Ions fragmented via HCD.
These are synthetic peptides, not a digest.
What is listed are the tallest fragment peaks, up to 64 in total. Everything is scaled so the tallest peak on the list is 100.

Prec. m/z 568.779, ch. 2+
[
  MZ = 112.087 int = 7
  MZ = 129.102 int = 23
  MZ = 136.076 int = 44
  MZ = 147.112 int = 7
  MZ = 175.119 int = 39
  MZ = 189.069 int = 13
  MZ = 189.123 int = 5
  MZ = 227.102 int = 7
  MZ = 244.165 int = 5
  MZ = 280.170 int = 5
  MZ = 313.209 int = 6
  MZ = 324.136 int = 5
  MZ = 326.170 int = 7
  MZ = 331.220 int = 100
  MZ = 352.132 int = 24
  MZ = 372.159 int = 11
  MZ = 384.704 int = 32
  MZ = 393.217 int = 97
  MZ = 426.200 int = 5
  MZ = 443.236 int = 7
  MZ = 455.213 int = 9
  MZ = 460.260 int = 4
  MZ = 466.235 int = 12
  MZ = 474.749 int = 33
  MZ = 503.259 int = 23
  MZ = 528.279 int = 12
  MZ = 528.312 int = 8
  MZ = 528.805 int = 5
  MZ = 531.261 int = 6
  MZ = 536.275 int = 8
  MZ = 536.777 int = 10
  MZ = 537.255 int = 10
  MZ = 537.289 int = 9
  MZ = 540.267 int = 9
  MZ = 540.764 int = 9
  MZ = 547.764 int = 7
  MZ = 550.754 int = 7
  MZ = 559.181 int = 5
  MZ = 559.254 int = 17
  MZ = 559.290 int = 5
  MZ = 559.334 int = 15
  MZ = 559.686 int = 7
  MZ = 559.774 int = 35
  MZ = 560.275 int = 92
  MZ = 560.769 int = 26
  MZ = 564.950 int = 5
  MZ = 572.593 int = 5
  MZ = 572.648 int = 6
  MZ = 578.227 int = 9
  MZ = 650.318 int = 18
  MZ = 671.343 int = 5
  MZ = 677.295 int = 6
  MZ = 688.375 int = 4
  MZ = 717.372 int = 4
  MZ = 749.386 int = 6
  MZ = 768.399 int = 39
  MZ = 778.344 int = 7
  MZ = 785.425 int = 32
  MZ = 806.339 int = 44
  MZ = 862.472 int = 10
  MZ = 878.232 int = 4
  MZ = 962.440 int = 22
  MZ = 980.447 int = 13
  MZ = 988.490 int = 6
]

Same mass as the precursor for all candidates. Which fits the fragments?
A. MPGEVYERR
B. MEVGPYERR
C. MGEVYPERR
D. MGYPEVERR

Answer: D

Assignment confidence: confident, 99%
Interpreted peaks:
112.087 → Imm-R-NH3
136.076 → Imm-Y
175.119 → y1
189.069 → b2
227.102 → int PE
280.170 → y4++
313.209 → y2-H2O
324.136 → a3
326.170 → int PEV
331.220 → y2
352.132 → b3
384.704 → y6-NH3++
393.217 → y6++
443.236 → y3-NH3
455.213 → int PEVE
460.260 → y3
466.235 → y7-NH3++
474.749 → y7++
503.259 → y8++
559.334 → y4
559.774 → precursor-H2O++
578.227 → b5
671.343 → y5-NH3
677.295 → b6
688.375 → y5
768.399 → y6-NH3
778.344 → a7
785.425 → y6
806.339 → b7
962.440 → b8
988.490 → y8-NH3